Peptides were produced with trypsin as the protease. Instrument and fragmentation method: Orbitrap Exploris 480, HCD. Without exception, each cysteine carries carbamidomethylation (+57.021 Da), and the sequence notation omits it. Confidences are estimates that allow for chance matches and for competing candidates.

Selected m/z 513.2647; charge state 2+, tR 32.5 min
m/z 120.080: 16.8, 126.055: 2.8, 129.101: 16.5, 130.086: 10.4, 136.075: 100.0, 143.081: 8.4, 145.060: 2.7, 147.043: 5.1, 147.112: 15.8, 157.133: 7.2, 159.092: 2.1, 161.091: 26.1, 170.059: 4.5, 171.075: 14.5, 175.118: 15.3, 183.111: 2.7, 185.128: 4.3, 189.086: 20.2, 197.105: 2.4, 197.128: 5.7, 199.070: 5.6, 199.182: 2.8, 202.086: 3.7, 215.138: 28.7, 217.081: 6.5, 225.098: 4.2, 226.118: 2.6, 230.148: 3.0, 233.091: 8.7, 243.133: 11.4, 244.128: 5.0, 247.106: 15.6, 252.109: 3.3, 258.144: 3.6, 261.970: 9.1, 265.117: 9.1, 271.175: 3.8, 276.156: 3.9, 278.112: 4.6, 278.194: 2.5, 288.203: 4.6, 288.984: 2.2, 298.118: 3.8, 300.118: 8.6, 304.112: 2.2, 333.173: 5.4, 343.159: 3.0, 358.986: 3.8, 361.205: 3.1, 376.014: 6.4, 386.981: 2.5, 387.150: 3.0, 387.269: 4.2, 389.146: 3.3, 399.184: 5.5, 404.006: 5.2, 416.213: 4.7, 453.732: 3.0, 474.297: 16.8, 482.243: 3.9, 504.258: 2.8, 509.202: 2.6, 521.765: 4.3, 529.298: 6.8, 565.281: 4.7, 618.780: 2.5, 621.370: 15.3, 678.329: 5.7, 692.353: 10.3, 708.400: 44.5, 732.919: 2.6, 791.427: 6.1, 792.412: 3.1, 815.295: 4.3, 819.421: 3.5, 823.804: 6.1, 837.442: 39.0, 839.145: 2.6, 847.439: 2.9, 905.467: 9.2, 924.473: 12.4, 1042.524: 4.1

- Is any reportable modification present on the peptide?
  The answer is no.

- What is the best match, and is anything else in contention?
  TSESFSVLR (high, 99%)

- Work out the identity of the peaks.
  120.080	F immonium
161.091	a2
171.075	b2-H2O
175.118	y1
189.086	b2
271.175	y2-NH3
288.203	y2
300.118	b3-H2O
304.112	int SES
387.150	b4-H2O
387.269	y3
453.732	y8-H2O²⁺
474.297	y4
504.258	p-H2O²⁺
621.370	y5
708.400	y6
837.442	y7
924.473	y8

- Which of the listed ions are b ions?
  b2.

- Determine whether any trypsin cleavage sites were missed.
  It has none.

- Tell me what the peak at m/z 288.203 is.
  The peak at m/z 288.203 comes from y2, that is, the last 2 residues (LR), charge 1+.